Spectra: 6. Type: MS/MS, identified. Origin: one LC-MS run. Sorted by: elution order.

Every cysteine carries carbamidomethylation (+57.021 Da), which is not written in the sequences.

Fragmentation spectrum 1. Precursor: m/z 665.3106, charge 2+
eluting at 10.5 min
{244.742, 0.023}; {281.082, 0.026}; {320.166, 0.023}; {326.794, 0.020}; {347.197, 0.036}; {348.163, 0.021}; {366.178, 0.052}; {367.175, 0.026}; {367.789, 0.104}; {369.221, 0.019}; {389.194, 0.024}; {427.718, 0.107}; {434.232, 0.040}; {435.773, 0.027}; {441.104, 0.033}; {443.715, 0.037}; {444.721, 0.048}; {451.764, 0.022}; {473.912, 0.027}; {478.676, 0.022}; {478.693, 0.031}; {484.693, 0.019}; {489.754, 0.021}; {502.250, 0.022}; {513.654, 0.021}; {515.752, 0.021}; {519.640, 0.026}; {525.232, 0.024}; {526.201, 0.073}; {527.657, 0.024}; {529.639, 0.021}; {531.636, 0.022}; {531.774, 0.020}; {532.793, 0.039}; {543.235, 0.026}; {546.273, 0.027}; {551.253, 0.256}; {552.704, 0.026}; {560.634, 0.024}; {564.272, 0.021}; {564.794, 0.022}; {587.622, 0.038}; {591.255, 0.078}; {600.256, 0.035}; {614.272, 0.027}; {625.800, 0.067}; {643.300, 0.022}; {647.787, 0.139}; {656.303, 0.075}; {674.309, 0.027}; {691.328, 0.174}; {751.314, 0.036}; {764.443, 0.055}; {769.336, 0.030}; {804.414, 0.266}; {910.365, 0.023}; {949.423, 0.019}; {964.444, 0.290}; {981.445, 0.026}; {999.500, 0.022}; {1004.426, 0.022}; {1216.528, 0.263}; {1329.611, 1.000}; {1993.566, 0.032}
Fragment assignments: 434.232 y4, 691.328 y6, 804.414 y7, 964.444 y8, 551.253 y9++, 1216.528 y10, 366.178 b3, 526.201 b4, 674.309 y6-NH3, 600.256 y10-NH3++, 348.163 b3-H2O, 656.303 precursor-H2O++, 1329.611 precursor
Best candidate: LDHCLQETSAR
How sure: 99%
Other possibilities: none in contention
Elemental formula: C53H88N18O20S
Share of listed intensity explained: 60%
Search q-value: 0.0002
Measured neutral mass: 1328.607 Da

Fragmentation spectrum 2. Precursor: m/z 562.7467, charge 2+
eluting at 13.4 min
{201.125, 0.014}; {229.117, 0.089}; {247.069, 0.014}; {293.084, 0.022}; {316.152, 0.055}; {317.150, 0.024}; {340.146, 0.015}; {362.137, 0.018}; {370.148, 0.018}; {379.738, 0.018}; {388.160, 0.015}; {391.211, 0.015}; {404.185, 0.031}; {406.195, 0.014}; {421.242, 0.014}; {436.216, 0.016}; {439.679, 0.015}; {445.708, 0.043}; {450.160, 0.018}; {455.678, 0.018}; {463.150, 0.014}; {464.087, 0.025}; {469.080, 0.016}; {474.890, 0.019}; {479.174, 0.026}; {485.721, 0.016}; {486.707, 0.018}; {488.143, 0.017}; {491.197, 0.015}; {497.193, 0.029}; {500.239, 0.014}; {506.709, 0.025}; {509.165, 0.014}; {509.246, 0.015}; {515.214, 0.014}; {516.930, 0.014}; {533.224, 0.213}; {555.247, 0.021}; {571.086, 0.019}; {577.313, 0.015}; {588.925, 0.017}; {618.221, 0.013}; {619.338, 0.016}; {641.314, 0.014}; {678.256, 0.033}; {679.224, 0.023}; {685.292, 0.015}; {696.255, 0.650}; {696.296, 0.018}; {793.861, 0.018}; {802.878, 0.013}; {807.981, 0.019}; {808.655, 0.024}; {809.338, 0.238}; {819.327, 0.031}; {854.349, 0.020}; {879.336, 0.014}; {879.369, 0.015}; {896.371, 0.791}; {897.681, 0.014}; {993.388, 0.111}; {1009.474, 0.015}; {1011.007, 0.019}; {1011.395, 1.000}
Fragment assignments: 696.255 y6, 809.338 y7, 896.371 y8, 1009.474 y9, 229.117 b2, 316.152 b3, 678.256 y6-H2O, 679.224 y6-NH3, 879.336 y8-NH3, 439.679 y8-H2O++, 201.125 a2
Best candidate: DLSLGM(ox)DDSR
How sure: 90%
Other possibilities: none in contention
Elemental formula: C43H73N13O20S
Share of listed intensity explained: 46%
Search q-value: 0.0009
Protein: Cyclin-dependent kinase 13 (CDK13, E1BB52)
Protein positions: 1047-1056
Measured neutral mass: 1123.479 Da

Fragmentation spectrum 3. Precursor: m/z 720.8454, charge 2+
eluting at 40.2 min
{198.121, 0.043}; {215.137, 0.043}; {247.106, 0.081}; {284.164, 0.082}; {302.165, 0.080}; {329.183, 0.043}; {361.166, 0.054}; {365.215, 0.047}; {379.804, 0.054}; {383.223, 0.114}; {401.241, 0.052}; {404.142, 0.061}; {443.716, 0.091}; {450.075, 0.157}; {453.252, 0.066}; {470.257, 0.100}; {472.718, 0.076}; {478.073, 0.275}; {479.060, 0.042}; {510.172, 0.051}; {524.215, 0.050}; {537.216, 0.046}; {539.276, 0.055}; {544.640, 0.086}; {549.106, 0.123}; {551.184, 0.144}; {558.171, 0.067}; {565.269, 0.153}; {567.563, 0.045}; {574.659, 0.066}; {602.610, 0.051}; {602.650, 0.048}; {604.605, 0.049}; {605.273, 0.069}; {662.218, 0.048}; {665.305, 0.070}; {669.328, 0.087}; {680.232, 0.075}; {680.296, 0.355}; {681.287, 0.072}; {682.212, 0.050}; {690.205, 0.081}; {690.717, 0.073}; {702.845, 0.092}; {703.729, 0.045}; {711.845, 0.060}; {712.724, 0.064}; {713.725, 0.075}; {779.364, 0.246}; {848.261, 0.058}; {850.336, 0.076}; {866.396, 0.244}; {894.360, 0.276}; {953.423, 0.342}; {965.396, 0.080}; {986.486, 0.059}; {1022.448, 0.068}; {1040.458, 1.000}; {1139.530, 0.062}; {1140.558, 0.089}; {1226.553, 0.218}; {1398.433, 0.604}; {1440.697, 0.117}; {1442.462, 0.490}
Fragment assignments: 565.269 y4, 680.296 y5, 779.364 y6, 866.396 y7, 953.423 y8, 1040.458 y9, 1139.530 y10, 1226.553 y11, 215.137 b2, 401.241 b4, 1022.448 y9-H2O, 605.273 y11-NH3++, 383.223 b4-H2O, 470.257 b5-H2O, 711.845 precursor-H2O++, 1440.697 precursor
Best candidate: LTSVSSSVDFDQR
How sure: 99%
Other possibilities: none in contention
Elemental formula: C60H97N17O24
Share of listed intensity explained: 41%
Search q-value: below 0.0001
Protein: Transmembrane protein 63B (TMEM63B, A0AAA9TDC3)
Protein positions: 96-108
Measured neutral mass: 1439.676 Da

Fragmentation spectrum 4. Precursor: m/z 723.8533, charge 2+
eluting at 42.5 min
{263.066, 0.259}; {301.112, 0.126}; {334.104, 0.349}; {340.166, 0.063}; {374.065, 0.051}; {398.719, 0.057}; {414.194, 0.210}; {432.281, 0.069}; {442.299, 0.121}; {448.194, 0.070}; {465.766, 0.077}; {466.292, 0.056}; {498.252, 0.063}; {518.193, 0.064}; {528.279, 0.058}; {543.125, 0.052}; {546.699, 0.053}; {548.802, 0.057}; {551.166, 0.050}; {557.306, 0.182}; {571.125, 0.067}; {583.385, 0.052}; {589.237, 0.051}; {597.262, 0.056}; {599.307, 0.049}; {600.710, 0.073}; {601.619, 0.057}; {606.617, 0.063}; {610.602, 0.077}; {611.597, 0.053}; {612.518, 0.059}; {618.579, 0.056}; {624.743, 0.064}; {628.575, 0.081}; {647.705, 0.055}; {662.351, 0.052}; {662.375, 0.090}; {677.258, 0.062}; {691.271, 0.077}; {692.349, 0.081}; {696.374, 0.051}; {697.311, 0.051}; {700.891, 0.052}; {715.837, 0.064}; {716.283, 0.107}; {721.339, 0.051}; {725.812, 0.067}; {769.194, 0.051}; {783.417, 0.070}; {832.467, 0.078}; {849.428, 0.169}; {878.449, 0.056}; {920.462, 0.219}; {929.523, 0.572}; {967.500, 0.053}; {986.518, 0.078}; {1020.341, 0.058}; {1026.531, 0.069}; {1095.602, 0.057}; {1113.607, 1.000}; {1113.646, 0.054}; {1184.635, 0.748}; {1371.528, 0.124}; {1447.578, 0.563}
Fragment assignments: 432.281 y4, 662.375 y6, 832.467 y8, 929.523 y9, 1113.607 y11, 557.306 y11++, 1184.635 y12, 263.066 b2, 334.104 b3, 518.193 b5, 1095.602 y11-H2O, 548.802 y11-NH3++, 498.252 int(PGIET)
Best candidate: DM(ox)APSPGIETTLAK
How sure: 90%
Other possibilities: none in contention
Elemental formula: C61H103N15O23S
Share of listed intensity explained: 46%
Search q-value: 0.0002
Protein: Microtubule-associated protein 4 (MAP4, P36225)
Protein positions: 452-465
Measured neutral mass: 1445.692 Da

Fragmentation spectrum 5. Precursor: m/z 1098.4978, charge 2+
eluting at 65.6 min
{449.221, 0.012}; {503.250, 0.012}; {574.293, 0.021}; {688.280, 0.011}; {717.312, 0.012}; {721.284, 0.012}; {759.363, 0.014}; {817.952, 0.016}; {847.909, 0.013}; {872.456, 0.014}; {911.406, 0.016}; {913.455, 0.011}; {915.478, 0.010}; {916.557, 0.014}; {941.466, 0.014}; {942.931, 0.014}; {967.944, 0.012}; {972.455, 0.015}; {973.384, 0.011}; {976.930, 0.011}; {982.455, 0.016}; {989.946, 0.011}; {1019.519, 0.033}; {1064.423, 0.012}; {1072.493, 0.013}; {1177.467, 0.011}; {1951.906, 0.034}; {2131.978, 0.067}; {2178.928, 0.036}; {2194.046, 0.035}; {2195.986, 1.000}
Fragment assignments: 503.250 y4, 574.293 y5, 759.363 y7, 872.456 y8, 1019.519 y9, 1951.906 y17, 1177.467 b10, 967.944 y17-NH3++, 2195.986 precursor
Best candidate: M(ox)PPYDEQTQAFINAAQEAR
How sure: 90%
Other possibilities: none in contention
Elemental formula: C94H142N26O33S
Share of listed intensity explained: 75%
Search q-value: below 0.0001
Protein: Glucosidase 2 subunit beta (PRKCSH, Q28034)
Protein positions: 361-379
Measured neutral mass: 2194.981 Da

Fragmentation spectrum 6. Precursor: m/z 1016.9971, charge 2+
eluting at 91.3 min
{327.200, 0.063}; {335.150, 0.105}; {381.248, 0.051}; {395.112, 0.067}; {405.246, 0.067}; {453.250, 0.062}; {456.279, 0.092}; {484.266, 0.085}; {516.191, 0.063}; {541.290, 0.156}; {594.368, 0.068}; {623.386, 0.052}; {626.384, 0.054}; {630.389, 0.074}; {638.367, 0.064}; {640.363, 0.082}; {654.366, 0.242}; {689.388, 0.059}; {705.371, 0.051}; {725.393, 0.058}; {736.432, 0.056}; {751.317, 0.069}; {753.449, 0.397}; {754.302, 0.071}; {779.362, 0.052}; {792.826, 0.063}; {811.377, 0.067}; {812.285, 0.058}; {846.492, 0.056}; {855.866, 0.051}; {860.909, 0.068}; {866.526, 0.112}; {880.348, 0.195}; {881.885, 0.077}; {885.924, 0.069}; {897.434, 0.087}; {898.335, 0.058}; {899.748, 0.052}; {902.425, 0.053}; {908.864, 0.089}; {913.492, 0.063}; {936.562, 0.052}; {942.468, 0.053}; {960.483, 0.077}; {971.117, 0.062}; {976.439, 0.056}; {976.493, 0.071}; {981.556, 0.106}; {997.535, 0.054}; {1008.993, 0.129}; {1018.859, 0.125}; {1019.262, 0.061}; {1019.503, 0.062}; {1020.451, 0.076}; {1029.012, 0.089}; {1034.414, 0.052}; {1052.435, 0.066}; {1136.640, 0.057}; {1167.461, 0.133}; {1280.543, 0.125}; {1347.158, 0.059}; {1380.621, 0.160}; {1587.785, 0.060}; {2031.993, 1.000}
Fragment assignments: 335.150 y2, 751.317 y6, 880.348 y7, 1052.435 y9, 1167.461 y10, 1280.543 y11, 484.266 b5, 541.290 b6, 654.366 b7, 753.449 b8, 866.526 b9, 981.556 b10, 1034.414 y9-H2O, 456.279 a5, 626.384 a7
Best candidate: GLAELGLVLDTAEMEGVCR
How sure: 90%
Other possibilities: none in contention
Elemental formula: C85H145N23O30S2
Share of listed intensity explained: 32%
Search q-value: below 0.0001
Protein: Calcyphosin (CAPS, Q0VCC0)
Protein positions: 49-67
Measured neutral mass: 2031.980 Da

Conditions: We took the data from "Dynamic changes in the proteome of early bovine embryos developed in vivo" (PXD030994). The origin of the sample is Bos taurus. The study follows proteome changes across preimplantation development of bovine embryos produced in vivo in superovulated, inseminated donor cows. Pools of embryos at successive stages (8-12 cell, morula, compact morula, blastocyst in these runs) were compared by label-free spectral counting, with pairwise comparisons between consecutive stages. Conditions of this sample: strain: Holstein (donor dams); material: pooled embryos; setting: developed in vivo; time: 8-12 cell stage. The protein sample was treated with trypsin for digestion. The peptides were measured on timsTOF Pro.